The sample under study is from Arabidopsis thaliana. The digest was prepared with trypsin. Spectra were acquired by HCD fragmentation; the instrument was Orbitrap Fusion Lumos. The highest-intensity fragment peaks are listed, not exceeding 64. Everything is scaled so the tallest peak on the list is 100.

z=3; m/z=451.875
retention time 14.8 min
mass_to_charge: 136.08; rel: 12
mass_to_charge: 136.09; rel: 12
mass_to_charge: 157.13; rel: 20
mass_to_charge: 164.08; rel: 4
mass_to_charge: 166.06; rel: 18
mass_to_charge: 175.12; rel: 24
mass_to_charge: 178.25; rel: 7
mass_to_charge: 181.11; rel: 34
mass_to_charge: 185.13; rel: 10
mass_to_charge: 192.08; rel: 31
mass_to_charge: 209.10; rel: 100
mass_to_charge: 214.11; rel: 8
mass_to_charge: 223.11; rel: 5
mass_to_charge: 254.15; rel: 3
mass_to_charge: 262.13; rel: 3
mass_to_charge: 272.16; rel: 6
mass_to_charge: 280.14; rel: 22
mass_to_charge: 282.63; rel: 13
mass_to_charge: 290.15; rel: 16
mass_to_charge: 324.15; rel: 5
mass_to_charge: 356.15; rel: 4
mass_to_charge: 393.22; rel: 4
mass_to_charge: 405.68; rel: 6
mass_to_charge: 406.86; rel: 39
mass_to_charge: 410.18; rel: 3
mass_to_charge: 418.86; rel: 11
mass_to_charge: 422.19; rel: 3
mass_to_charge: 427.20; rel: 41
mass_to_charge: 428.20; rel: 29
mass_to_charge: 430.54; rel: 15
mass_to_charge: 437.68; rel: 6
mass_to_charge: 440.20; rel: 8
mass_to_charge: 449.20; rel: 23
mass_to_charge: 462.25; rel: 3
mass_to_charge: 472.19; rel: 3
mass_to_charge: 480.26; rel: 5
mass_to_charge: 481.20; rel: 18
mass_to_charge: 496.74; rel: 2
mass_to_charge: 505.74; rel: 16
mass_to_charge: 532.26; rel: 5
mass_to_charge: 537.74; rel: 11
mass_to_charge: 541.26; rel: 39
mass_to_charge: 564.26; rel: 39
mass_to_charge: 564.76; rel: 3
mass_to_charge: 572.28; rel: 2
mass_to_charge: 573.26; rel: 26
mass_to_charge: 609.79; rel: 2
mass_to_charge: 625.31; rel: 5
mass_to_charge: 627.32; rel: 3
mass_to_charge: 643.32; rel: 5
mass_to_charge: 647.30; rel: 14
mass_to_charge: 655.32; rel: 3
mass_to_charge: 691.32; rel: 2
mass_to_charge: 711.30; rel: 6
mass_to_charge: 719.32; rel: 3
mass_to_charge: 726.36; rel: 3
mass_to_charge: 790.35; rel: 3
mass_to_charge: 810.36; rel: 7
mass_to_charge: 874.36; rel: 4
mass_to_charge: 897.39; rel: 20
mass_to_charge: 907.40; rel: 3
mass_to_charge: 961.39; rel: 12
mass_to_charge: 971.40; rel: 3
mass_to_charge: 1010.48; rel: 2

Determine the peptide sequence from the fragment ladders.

For the precursor at m/z 451.875 in charge state 3+, the neutral mass is 1352.603 Da.

Reading from the C-terminal end, the y series starts at water plus a proton (19.018):
y1 175.12: +156.10 = R
y2 290.15: +115.03 = D
y3 427.20: +137.05 = H
y4 564.26: +137.06 = H
y5 711.30: +147.04 = M(+15.99)
y6 874.36: +163.06 = Y
y7 961.39: +87.03 = S
Remainder from the last y ion to MH+: 392.22 = unidentified residues

The b series is read from the N-terminus and starts from a proton (1.007):
b2 209.10: +208.09 = a gap that fits A + H (order open)
b3 280.14: +71.04 = A
b4 393.22: +113.08 = L/I
b5 480.26: +87.04 = S
b6 643.32: +163.06 = Y
b7 790.35: +147.03 = M(+15.99)

Together the steps give {208.09}ALSYM[Oxidation]HHDR, with each open stretch written as its mass. Read L as L or I.

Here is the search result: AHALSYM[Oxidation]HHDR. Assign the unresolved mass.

208.09 Da is AH, whose residues add up to 208.096.
Peptide mass: 1352.604 Da (calculated).

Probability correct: 0.99
Peak assignments: 136.08 immonium Y, 157.13 int. AL-CO, 175.12 y1, 181.11 a2, 185.13 int. AL, 209.10 b2, 214.11 y3^2, 254.15 int. ALS-H2O, 262.13 b3-H2O, 272.16 int. ALS, 280.14 b3, 282.63 y4^2, 290.15 y2, 324.15 y5-CH4SO^2, 356.15 y5^2, 393.22 b4, 405.68 y6-CH4SO^2, 410.18 y3-NH3, 427.20 y3, 428.20 y10^3, 430.54 precursor-CH4SO^3, 437.68 y6^2, 449.20 y7-CH4SO^2, 462.25 b5-H2O, 472.19 y7-H2O^2, 480.26 b5, 481.20 y7^2, 505.74 y8-CH4SO^2, 537.74 y8^2, 541.26 y9-CH4SO^2, 564.26 y4, 573.26 y9^2, 625.31 b6-H2O, 643.32 b6, 647.30 y5-CH4SO, 711.30 y5, 726.36 b7-CH4SO, 790.35 b7, 810.36 y6-CH4SO, 874.36 y6, 897.39 y7-CH4SO, 961.39 y7, 1010.48 y8-CH4SO